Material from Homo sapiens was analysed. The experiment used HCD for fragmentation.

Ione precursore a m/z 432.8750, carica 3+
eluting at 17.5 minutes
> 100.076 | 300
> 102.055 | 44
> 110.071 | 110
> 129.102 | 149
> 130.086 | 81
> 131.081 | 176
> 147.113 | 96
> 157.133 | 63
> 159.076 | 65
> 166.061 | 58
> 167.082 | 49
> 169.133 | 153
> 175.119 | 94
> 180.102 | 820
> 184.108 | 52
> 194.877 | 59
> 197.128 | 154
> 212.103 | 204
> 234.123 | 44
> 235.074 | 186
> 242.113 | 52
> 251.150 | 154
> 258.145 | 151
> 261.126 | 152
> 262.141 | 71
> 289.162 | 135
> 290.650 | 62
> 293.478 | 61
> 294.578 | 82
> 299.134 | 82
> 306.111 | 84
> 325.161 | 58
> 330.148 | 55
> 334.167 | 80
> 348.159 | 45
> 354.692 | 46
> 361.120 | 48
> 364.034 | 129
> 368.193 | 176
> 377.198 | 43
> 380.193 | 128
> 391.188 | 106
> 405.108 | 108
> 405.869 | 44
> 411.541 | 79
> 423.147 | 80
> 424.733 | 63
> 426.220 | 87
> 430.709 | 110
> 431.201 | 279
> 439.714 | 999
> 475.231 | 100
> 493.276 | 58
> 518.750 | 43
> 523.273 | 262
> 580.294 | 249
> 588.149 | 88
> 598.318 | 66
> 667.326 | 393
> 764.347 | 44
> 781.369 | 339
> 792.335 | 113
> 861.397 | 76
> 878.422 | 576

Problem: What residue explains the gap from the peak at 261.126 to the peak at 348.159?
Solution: The step is 87.033; serine (S) has residue mass 87.032 and matches it.

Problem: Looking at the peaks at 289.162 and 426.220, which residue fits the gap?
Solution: Gap: 137.058 | Match: histidine (H) | Residue mass: 137.059

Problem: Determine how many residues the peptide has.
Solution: It contains 12 residues.

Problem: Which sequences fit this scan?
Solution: LM(ox)SAPNSGPHNR
Chance of being right: 99%

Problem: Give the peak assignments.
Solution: immonium H at 110.071; SA-CO internal at 131.081; SA internal at 159.076; y1 at 175.119; PN-CO internal at 184.108; b2-CH4SO at 197.128; PN internal at 212.103; M(ox)S internal at 235.074; SGP internal at 242.113; b2 at 261.126; y4^2 at 262.141; y2 at 289.162; y5^2 at 290.650; PNS internal at 299.134; M(ox)SA internal at 306.111; y6-H2O^2 at 325.161; b3-H2O at 330.148; y6^2 at 334.167; b3 at 348.159; y7^2 at 391.188; prec-CH4SO^3 at 411.541; y3 at 426.220; y8-H2O^2 at 430.709; y8-NH3^2 at 431.201; y8^2 at 439.714; y9^2 at 475.231; y10^2 at 518.750; y4 at 523.273; y5 at 580.294; y6 at 667.326; y7-NH3 at 764.347; y7 at 781.369; y8-NH3 at 861.397; y8 at 878.422

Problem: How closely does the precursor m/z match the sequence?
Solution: Calc. m/z 432.8753, error -0.7 ppm.

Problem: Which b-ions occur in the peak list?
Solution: b2 and b3.

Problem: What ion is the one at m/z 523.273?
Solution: m/z 523.273 is assigned as y4, that is, the last 4 residues (PHNR), charge 1+.